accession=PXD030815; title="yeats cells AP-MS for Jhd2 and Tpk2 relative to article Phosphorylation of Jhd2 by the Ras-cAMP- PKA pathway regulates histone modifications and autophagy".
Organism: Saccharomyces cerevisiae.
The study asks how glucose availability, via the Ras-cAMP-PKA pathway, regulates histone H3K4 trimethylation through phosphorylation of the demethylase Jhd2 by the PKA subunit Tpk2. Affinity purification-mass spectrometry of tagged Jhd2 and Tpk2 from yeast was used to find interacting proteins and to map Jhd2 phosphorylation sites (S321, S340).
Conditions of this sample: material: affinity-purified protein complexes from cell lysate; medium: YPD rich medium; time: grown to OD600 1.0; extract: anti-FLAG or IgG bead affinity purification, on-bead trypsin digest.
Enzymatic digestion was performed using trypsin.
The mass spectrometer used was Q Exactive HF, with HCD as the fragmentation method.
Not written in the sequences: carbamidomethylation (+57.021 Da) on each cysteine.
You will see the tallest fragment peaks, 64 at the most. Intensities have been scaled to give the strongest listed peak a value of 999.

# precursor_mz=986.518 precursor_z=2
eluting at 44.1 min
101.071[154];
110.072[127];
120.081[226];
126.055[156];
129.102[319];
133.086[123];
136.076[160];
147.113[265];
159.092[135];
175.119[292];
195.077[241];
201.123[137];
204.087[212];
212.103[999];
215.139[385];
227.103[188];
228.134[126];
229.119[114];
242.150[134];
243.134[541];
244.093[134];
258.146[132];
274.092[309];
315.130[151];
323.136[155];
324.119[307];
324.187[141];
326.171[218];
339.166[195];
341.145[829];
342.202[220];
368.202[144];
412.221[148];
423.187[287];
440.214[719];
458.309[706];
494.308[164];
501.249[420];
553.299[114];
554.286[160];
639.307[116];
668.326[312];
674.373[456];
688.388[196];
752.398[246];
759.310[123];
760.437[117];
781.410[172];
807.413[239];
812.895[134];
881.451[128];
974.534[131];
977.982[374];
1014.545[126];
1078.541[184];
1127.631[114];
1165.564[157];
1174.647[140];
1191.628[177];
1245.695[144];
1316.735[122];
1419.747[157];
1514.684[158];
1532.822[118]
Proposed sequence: NPEVIDLIEM[Oxidation]KPTSIEK
Conf.: near certain, 99%
Modifications: oxidation on M10
Explained intensity: 46%
Bonds covered: 9 of 16
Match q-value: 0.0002
Protein match: Mannose-1-phosphate guanyltransferase (PSA1, P41940)
Position in protein: 180-196
Precursor neutral mass: 1971.021 Da
Cleavage: one end was not made by the enzyme
Peak annotations: [(129.102, "y1-H2O"), (147.113, "y1"), (195.077, "b2-NH3"), (212.103, "b2"), (258.146, "y2-H2O"), (323.136, "b3-H2O"), (324.119, "b3-NH3"), (326.171, "int(PEV)"), (341.145, "b3"), (342.202, "int(EVI)"), (412.221, "a4"), (423.187, "b4-NH3"), (440.214, "b4"), (553.299, "b5"), (554.286, "int(PEVID)"), (668.326, "b6"), (674.373, "y6"), (781.410, "b7"), (1014.545, "y9-CH4SO"), (1078.541, "y9"), (1127.631, "y10-CH4SO"), (1191.628, "y10"), (1419.747, "y12"), (1532.822, "y13")]